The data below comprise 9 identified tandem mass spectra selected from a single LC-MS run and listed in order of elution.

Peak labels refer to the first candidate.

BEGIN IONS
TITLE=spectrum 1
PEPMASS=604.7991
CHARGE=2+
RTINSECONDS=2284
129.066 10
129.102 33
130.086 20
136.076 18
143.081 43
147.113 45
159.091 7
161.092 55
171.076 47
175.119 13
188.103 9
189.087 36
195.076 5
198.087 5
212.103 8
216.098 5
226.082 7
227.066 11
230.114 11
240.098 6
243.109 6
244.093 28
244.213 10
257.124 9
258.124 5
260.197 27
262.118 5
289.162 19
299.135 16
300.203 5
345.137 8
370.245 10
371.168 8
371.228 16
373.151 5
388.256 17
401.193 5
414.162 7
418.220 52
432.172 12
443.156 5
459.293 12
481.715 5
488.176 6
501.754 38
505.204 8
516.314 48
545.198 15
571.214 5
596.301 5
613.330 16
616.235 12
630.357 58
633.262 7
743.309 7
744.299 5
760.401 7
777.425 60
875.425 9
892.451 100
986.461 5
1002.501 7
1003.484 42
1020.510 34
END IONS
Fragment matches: 147.11 y1; 260.20 y2; 388.26 y3; 459.29 y4; 516.31 y5; 630.36 y6; 777.43 y7; 892.45 y8; 1020.51 y9; 189.09 b2; 432.17 b4; 129.10 y1-H2O; 130.09 y1-NH3; 370.25 y3-H2O; 371.23 y3-NH3; 613.33 y6-NH3; 760.40 y7-NH3; 875.43 y8-NH3; 1002.50 y9-H2O; 1003.48 y9-NH3; 501.75 y9-H2O++; 171.08 b2-H2O; 299.14 b3-H2O; 414.16 b4-H2O; 161.09 a2; 129.07 int(GA); 212.10 int(TQ-H2O); 216.10 int(QD-CO); 230.11 int(TQ); 243.11 int(NGA); 244.09 int(QD); 257.12 int(GAQ); 262.12 int(FN); 345.14 int(TQD); 371.17 int(NGAQ); 505.20 int(QDFN)
Top hit: STQDFNGAQLK
Posterior probability: 99%
Error: +0.3 ppm
Share of listed intensity explained: 74%
Neutral mass: 1207.584 Da

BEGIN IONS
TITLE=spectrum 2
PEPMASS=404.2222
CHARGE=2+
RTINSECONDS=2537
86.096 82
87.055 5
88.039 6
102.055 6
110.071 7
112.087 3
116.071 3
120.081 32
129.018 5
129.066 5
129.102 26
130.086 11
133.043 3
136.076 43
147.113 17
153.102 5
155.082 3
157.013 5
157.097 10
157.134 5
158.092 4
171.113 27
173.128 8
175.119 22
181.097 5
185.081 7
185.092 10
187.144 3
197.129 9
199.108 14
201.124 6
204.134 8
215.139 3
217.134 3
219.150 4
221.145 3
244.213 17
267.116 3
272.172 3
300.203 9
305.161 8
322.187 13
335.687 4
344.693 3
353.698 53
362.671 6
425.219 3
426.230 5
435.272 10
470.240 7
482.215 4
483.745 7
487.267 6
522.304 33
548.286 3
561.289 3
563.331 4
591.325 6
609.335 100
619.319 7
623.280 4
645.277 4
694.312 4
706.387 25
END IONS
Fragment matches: 175.12 y1; 322.19 y2; 435.27 y3; 522.30 y4; 609.34 y5; 706.39 y6; 353.70 y6++; 199.11 b2; 158.09 y1-NH3; 305.16 y2-NH3; 591.33 y5-H2O; 344.69 y6-H2O++; 181.10 b2-H2O; 171.11 a2; 157.10 int(PS-CO); 173.13 int(SI-CO); 185.09 int(PS); 201.12 int(SI); 86.10 immonium L/I; 112.09 immonium R-NH3; 120.08 immonium F
Top hit: TPSSIFR
Posterior probability: 99%
Error: +1.5 ppm
Share of listed intensity explained: 62%
Neutral mass: 806.430 Da

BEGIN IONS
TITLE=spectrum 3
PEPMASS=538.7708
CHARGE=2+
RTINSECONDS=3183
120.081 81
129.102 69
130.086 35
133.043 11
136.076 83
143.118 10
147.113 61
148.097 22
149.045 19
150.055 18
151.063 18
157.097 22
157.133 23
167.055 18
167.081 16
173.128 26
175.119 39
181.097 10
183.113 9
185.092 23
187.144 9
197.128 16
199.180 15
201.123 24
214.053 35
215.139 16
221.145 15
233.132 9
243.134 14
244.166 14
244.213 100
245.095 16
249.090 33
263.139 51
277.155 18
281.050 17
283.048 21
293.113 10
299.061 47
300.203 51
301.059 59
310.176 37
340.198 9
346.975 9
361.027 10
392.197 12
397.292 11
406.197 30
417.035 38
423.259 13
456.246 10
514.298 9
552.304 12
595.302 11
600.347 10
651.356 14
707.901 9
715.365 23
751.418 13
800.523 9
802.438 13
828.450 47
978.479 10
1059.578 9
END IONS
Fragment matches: 147.11 y1; 310.18 y2; 423.26 y3; 552.30 y4; 715.37 y5; 828.45 y6; 249.09 b2; 129.10 y1-H2O; 130.09 y1-NH3; 185.09 b2-CH4SO; 406.20 int(LYE); 136.08 immonium Y
Top hit: TM[Oxidation]LYEIYK
Posterior probability: 99%
Error: +1.0 ppm
Share of listed intensity explained: 30%
Neutral mass: 1075.527 Da

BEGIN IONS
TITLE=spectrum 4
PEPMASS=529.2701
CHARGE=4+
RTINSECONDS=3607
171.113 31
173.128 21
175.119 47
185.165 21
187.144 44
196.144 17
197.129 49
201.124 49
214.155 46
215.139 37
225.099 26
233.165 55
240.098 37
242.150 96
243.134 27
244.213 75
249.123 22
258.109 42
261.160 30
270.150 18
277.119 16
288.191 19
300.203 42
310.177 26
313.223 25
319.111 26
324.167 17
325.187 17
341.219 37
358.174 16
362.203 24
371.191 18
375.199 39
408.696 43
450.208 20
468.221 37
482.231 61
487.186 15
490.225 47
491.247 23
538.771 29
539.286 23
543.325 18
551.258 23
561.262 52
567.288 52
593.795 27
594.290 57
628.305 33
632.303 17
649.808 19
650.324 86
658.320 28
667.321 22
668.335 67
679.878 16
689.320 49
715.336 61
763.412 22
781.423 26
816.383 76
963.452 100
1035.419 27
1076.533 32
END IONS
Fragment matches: 362.20 y3; 491.25 y4; 628.31 y5; 715.34 y6; 358.17 y6++; 816.38 y7; 408.70 y7++; 963.45 y8; 482.23 y8++; 1076.53 y9; 538.77 y9++; 667.32 y11++; 324.17 b3; 468.22 b5; 567.29 b6; 668.34 b7; 781.42 b8; 593.80 y10-H2O++; 594.29 y10-NH3++; 658.32 y11-H2O++; 450.21 b5-H2O; 650.32 b7-H2O; 763.41 b8-H2O; 173.13 int(VT-CO); 187.14 int(TL-CO); 197.13 int(TL-H2O); 201.12 int(VT); 214.16 int(QI-CO); 215.14 int(TL); 225.10 int(SH); 233.17 int(IF-CO); 240.10 int(EQ-H2O); 242.15 int(QI); 243.13 int(LE); 249.12 int(FT); 258.11 int(EQ); 261.16 int(IF); 371.19 int(LEQ)
Top hit: VSHSGVTLEQIFTSHENTK
Posterior probability: 99%
Error: +3.4 ppm
Share of listed intensity explained: 67%
Neutral mass: 2113.051 Da

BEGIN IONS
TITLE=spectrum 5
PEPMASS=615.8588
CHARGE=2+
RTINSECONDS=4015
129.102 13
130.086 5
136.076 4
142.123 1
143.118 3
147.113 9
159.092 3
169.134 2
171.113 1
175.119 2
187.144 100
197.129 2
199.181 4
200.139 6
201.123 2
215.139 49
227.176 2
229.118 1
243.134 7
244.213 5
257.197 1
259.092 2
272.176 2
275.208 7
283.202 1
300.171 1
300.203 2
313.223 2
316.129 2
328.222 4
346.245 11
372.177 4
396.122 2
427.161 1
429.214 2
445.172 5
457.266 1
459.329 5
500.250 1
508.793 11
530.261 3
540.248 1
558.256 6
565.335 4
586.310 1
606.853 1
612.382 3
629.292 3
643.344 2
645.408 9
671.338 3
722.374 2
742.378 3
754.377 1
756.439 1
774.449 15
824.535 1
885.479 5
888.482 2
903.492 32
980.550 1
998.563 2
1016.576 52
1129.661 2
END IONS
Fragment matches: 147.11 y1; 275.21 y2; 346.25 y3; 459.33 y4; 645.41 y5; 774.45 y6; 903.49 y7; 1016.58 y8; 508.79 y8++; 1129.66 y9; 565.34 y9++; 215.14 b2; 328.22 b3; 457.27 b4; 586.31 b5; 885.48 b7; 129.10 y1-H2O; 130.09 y1-NH3; 257.20 y2-H2O; 756.44 y6-H2O; 998.56 y8-H2O; 197.13 b2-H2O; 754.38 b6-H2O; 187.14 a2; 606.85 p-H2O++; 199.18 int(LL-CO); 200.14 int(AK); 227.18 int(LL); 243.13 int(LE); 259.09 int(EE); 272.18 int(WI-CO); 300.17 int(WI); 313.22 int(IAK); 316.13 int(EW); 372.18 int(LEE); 427.16 int(EEW-H2O); 429.21 int(EWI); 445.17 int(EEW); 500.25 int(EWIA); 558.26 int(LEEW); 159.09 immonium W
Top hit: TLLEEWIAKK
Posterior probability: 99%
Error: +0.9 ppm
Share of listed intensity explained: 89%
Neutral mass: 1229.703 Da

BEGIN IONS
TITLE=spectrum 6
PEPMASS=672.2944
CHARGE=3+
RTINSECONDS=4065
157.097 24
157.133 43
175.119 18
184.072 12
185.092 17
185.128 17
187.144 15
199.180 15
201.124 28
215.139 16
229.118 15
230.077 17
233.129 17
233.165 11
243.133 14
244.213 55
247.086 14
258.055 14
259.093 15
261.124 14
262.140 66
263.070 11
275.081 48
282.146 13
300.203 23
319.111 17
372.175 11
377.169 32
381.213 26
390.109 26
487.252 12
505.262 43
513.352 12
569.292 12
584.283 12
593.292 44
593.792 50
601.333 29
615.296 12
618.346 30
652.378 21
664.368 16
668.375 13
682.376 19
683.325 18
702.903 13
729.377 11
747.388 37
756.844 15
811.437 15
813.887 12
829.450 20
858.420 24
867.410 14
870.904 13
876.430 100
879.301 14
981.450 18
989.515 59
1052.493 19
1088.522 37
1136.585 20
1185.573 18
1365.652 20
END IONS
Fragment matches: 262.14 y2; 377.17 y3; 505.26 y4; 618.35 y5; 747.39 y6; 876.43 y7; 989.52 y8; 1136.59 y9; 1365.65 y11; 683.33 y11++; 756.84 y12++; 870.90 y14++; 275.08 b2; 390.11 b3; 879.30 b7; 487.25 y4-H2O; 729.38 y6-H2O; 858.42 y7-H2O; 258.06 b2-NH3; 247.09 a2; 201.12 int(DL-CO); 215.14 int(IE-CO); 229.12 int(DL); 230.08 int(DN); 243.13 int(IE); 259.09 int(EE); 263.07 int(M[Oxidation]D); 372.18 int(IEE)
Top hit: NC[Carbamidomethyl]DLM[Oxidation]DNFIEEIKDDK
Posterior probability: 99%
Error: -2.3 ppm
Share of listed intensity explained: 50%
Neutral mass: 2013.861 Da

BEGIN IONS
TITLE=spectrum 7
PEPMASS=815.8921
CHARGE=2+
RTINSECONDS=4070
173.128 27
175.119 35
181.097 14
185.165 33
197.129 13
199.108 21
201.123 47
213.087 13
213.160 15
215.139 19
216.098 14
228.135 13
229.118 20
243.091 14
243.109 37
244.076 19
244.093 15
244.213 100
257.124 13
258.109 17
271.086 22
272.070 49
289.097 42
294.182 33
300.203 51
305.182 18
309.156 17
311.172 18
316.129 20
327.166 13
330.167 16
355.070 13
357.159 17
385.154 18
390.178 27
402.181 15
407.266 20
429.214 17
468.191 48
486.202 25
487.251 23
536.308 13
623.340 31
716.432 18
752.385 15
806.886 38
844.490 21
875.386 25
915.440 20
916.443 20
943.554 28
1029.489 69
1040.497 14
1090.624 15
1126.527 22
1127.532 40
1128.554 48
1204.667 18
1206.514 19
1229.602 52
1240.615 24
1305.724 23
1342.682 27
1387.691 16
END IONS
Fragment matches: 294.18 y2; 407.27 y3; 536.31 y4; 623.34 y5; 752.39 y6; 915.44 y7; 1029.49 y8; 1128.55 y9; 1229.60 y10; 1342.68 y11; 289.10 b2; 402.18 b3; 271.09 b2-H2O; 272.07 b2-NH3; 385.15 b3-NH3; 486.20 b4-NH3; 1206.51 b10-H2O; 806.89 p-H2O++; 330.17 int(SEL); 916.44 y7 isotope
Top hit: QC[Carbamidomethyl]ITVNYESELFK
Posterior probability: 99%
Error: -0.7 ppm
Share of listed intensity explained: 36%
Neutral mass: 1629.770 Da

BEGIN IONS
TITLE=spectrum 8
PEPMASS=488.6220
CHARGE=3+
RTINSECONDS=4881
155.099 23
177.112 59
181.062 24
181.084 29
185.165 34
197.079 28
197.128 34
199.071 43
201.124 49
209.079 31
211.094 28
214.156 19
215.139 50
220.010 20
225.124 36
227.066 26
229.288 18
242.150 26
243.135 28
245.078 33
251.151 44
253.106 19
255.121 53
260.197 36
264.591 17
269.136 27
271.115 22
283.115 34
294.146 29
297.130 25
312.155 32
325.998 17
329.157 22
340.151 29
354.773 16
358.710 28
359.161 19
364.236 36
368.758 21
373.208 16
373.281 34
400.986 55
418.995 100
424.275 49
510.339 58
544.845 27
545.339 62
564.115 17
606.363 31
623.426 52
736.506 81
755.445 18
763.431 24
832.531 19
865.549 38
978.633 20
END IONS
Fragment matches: 260.20 y2; 373.28 y3; 510.34 y4; 623.43 y5; 736.51 y6; 368.76 y6++; 865.55 y7; 978.63 y8; 245.08 b2; 424.28 y7-H2O++; 544.85 y9-H2O++; 545.34 y9-NH3++; 227.07 b2-H2O; 340.15 b3-H2O; 364.24 int(LLH)
Top hit: EDIQLELLHLIK
Posterior probability: 99%
Error: +3.2 ppm
Share of listed intensity explained: 32%
Neutral mass: 1462.844 Da

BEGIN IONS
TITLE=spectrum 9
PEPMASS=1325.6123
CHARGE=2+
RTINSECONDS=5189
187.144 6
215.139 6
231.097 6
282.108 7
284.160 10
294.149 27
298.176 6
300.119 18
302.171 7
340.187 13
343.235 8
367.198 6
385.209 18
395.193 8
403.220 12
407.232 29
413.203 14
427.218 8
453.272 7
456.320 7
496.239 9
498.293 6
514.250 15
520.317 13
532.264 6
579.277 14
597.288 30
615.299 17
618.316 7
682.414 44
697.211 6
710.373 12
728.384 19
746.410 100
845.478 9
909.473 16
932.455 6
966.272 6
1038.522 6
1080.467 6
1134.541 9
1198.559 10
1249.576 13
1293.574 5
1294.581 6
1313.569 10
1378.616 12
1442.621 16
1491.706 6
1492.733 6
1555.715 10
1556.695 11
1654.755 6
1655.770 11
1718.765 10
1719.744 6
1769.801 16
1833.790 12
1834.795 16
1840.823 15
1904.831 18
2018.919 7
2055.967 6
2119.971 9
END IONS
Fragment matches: 294.15 y2; 407.23 y3; 520.32 y4; 746.41 y6; 909.47 y7; 1038.52 y8; 1198.56 y9; 1313.57 y10; 1442.62 y11; 1555.72 y12; 1718.77 y13; 1833.79 y14; 231.10 b2; 532.26 b5; 932.46 b9; 1904.83 b16; 343.24 y3-CH4SO; 456.32 y4-CH4SO; 682.41 y6-CH4SO; 845.48 y7-CH4SO; 1249.58 y10-CH4SO; 1378.62 y11-CH4SO; 1491.71 y12-CH4SO; 1769.80 y14-CH4SO; 1840.82 y15-CH4SO; 300.12 b3-H2O; 413.20 b4-H2O; 514.25 b5-H2O; 615.30 b6-H2O; 728.38 b7-H2O; 187.14 int(LT-CO); 215.14 int(LT); 284.16 int(TSL-H2O); 302.17 int(TSL); 340.19 int(PEI); 403.22 int(TSLT); 453.27 int(PEII); 1834.80 y14 isotope
Top hit: ETSLTTLADYIEDC[Carbamidomethyl]EYPEIIM[Oxidation]K
Posterior probability: 99%
Error: +0.9 ppm
Share of listed intensity explained: 72%
Neutral mass: 2649.210 Da

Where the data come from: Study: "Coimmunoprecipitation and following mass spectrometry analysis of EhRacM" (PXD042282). organism=Entamoeba histolytica HM-1:IMSS. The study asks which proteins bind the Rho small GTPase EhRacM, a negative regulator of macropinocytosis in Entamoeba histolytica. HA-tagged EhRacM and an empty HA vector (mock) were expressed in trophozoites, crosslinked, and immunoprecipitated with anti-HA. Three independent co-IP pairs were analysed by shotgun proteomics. Experimental condition: strain: HM-1:IMSS; material: trophozoites; genotype: HA-EhRacM overexpression; treatment: DSP crosslinking; medium: BIS medium; extract: anti-HA co-immunoprecipitation eluate. Cleaved with trypsin. Spectra from Orbitrap Fusion Lumos.